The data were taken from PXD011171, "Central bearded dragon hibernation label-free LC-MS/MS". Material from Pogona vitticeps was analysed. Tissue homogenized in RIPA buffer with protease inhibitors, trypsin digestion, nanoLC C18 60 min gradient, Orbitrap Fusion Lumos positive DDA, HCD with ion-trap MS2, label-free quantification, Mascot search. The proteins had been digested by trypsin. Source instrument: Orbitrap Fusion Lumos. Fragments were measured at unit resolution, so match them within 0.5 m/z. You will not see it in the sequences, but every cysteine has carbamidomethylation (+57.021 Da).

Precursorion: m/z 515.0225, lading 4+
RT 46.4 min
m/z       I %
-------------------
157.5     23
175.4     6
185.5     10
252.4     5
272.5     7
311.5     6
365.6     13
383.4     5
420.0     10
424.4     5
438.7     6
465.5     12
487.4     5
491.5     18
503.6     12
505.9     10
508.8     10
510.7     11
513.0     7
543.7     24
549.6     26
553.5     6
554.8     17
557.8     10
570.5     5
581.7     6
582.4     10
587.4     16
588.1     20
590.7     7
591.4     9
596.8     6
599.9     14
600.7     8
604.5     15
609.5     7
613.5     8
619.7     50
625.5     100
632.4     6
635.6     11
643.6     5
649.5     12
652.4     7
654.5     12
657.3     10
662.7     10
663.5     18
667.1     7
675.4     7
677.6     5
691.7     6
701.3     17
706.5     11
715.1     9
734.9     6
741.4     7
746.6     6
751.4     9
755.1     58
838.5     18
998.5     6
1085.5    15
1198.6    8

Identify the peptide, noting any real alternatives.
ALINHPNVISCPHLGASTR - confident

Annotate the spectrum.
y1+ 175.4 | b2+ 185.5 | y8++ 420.0 | y5+ 491.5 | precursor-H2O++++ 510.7 | y10++ 543.7 | b5+ or y15+++ 549.6 | y6-NH3+ or y16+++ 587.4 | y11++ 599.9 | y6+ 604.5 | y17+++ 625.5 | y12++ 649.5 | y13++ 706.5 | y7+ 741.4 | y14++ 755.1 | y8+ 838.5 | y9+ 998.5 | y10+ 1085.5 | y11+ 1198.6

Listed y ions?
y1, y5, y6, y7, y8, y9, y10, y11, y12, y13, y14 and y17.